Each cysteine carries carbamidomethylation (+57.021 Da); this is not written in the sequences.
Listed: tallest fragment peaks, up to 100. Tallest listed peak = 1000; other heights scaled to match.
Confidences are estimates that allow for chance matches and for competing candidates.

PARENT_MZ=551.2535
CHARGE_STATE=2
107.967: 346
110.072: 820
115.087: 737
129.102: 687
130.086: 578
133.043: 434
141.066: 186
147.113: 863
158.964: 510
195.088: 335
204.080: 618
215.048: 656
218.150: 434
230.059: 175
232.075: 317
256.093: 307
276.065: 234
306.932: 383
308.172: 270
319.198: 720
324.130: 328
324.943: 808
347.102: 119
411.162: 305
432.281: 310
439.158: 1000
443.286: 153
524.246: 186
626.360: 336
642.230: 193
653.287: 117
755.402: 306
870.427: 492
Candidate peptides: {"ACDEGHITAK": 0.99}
Mods: only the fixed ones | Formula: C44H72N14O17S | Calculated mass: 1100.4921 Da | Backbone bonds with an ion: 7 of 9 | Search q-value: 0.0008 | Taxon: Rattus norvegicus | Neutral mass: 1100.492 Da
Peaks accounted for: 439.158 is internal-DEGH, 147.113 is y1, 110.072 is Imm-H, 319.198 is y3, 129.102 is y1-H2O, 204.080 is a2, 130.086 is y1-NH3, 870.427 is y8, 218.150 is y2, 133.043 is Imm-C(cam), 626.360 is y6, 195.088 is internal-GH, 324.130 is internal-EGH, 232.075 is b2, 432.281 is y4, 755.402 is y7, 308.172 is internal-GHI, 276.065 is internal-CD, 347.102 is b3

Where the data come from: The sample was taken from Rattus norvegicus. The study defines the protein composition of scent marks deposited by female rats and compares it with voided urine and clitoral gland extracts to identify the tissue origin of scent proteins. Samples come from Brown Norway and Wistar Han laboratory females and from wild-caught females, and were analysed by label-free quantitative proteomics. Sample conditions: method: nanoLC-MS/MS, data-dependent acquisition, label-free. Proteolytic enzyme: trypsin.